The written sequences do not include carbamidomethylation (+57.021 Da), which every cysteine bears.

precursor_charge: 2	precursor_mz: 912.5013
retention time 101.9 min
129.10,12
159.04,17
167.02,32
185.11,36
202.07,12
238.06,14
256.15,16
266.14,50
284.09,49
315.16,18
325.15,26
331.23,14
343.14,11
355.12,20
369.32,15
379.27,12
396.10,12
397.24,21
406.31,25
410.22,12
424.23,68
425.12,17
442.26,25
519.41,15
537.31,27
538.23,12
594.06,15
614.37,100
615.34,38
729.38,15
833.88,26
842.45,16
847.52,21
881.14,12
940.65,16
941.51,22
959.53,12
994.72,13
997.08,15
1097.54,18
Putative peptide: GTPSVIGN[Deamidated]GVVLDPWALK
Probability correct: 0.95
Chemical formula: C84H134N20O25 | Explained intensity: 51% | Bonds covered: 9 of 17 | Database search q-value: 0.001 | Observed mass: 1822.988 Da | Residues whose order the peaks leave open: G1-P3, I6-N8, G9-V10, P14-W15, A16-K18
Ion assignments: [(129.10, "y1-H2O"), (238.06, "b3-H2O"), (256.15, "b3"), (315.16, "a4"), (325.15, "b4-H2O"), (331.23, "y3"), (343.14, "b4"), (424.23, "b5-H2O"), (425.12, "b5-H2O M+1"), (442.26, "b5"), (537.31, "b6-H2O"), (538.23, "b6-H2O M+1"), (614.37, "y5"), (615.34, "y5 M+1"), (729.38, "y6"), (842.45, "y7"), (941.51, "y8"), (1097.54, "y10")]

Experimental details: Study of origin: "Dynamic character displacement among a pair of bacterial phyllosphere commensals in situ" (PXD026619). Organisms in this study: Rhizobium sp. Leaf68 and Sphingomonas sp. Leaf257. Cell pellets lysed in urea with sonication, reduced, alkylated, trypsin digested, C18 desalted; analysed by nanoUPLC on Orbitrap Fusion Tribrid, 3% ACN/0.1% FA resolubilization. Digestion enzyme: trypsin. Spectra were acquired by HCD fragmentation; the instrument was Orbitrap Fusion. Fragment m/z values are accurate only to about 0.5.